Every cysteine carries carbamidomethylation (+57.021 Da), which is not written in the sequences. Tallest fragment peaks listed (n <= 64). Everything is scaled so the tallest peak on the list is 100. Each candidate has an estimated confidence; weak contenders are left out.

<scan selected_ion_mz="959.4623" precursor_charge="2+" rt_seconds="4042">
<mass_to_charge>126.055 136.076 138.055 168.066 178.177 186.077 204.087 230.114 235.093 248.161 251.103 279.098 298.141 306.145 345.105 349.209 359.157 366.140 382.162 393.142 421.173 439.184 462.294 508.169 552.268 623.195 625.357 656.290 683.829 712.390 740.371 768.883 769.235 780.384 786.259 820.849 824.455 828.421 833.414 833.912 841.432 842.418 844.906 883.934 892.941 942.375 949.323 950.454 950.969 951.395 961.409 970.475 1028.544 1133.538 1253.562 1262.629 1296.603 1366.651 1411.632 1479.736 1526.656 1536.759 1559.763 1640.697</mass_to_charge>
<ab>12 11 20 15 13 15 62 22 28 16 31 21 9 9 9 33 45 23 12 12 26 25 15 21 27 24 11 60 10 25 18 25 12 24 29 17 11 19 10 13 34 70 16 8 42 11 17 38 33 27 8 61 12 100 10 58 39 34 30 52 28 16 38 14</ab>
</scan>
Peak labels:
230.11: b2
235.09: y2
298.14: int(EPA)
306.15: int(GFT)
359.16: b3
382.16: y3
421.17: y4-H2O
439.18: y4
552.27: y5
656.29: b6
683.83: b12++
740.37: b13++
768.88: b14++
780.38: y14++
833.41: b15-H2O++
833.91: b15-H2O++ 13C
842.42: b15++
844.91: y15++
883.93: b16-H2O++
892.94: b16++
950.45: parent-H2O++
1253.56: b11
1262.63: y11
1366.65: b12
1479.74: b13
1536.76: b14
1559.76: y14
Sequences that fit:
#1 TQEPAEPQKDELLGFTD, 99%
Chemical formula: C83H128N20O32
Calculated mass: 1916.9004 Da
Share of listed intensity explained: 46%
Bonds covered: 9 of 16
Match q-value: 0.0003
Source protein: Microtubule-associated protein 1A (Map1a, Q9QYR6)
Neutral mass: 1916.910 Da
Specificity: one end was not made by the enzyme
Order taken from the database: T1-Q2, P4-E6, P7-E11

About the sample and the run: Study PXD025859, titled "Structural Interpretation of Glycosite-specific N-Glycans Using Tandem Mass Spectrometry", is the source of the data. The sample: organism: Mus musculus; material: brain; treatment: sialidase. Peptides were generated by digestion with trypsin. Fragmentation: HCD; instrument: Orbitrap Fusion Lumos.